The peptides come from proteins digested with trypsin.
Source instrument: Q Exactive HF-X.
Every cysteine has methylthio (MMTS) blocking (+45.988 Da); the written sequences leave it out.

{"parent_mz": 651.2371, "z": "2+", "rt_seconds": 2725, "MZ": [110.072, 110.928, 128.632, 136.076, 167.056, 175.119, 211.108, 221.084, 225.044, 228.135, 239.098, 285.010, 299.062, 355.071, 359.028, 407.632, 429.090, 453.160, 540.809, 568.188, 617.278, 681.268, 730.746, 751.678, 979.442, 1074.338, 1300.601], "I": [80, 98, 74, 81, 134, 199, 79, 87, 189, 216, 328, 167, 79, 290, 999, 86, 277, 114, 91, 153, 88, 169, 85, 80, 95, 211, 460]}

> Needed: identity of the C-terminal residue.
R, that is, arginine.

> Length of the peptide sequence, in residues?
Residues: 10.

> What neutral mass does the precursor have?
1300.460 Da, from (m/z − 1.00728) × 2.

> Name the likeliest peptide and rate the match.
LNCEDIDECR - 0.99

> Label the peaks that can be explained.
mz,ion
175.119,y1
453.160,y3
568.188,y4
681.268,y5
1074.338,y8
228.135,b2
211.108,b2-NH3